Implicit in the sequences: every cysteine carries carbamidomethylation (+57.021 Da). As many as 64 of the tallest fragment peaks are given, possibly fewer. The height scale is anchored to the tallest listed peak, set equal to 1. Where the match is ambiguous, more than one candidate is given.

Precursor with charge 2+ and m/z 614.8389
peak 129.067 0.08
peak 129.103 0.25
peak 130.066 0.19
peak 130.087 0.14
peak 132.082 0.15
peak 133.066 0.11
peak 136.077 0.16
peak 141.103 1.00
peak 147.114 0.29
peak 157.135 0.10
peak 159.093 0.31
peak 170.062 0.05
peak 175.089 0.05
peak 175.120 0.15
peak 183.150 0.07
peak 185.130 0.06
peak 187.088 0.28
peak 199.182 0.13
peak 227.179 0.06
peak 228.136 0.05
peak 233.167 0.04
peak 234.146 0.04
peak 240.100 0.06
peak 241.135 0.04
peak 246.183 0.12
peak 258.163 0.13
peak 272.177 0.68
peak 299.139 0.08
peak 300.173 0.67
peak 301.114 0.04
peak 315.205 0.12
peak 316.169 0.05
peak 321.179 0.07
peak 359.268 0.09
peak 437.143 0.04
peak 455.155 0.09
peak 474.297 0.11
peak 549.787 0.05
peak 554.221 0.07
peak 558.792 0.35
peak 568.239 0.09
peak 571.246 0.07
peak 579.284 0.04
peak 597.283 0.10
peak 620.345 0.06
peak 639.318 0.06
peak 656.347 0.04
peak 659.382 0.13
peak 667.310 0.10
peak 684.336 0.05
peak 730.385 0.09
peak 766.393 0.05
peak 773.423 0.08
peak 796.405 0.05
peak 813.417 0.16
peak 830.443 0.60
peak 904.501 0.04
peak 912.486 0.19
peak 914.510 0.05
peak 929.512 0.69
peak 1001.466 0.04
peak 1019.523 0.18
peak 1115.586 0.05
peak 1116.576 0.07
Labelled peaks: 129.103 -> y1-H2O, 130.087 -> y1-NH3, 147.114 -> y1, 159.093 -> Imm-W, 246.183 -> y2, 272.177 -> a2, 300.173 -> b2, 301.114 -> int(GQD), 359.268 -> y3, 474.297 -> y4, 549.787 -> y10-NH3²⁺, 659.382 -> y6, 773.423 -> y7, 813.417 -> y8-NH3, 830.443 -> y8, 912.486 -> y9-NH3, 929.512 -> y9, 1115.586 -> y10
Peptide call: LWVGNGQDIVK
ID confidence: 99%
Modified residues: none
Elemental formula: C56H89N15O16
Precursor error: +1.7 ppm
Share of listed intensity explained: 48%
Backbone bonds with an ion: 9 of 10

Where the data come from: Sampled organism(s): Bombyx mori. Sample conditions: material: whole animal; time: egg, freshly laid (white); stage: egg. Digestion enzyme: trypsin. Note that the data were acquired on Orbitrap Exploris 480 with HCD fragmentation.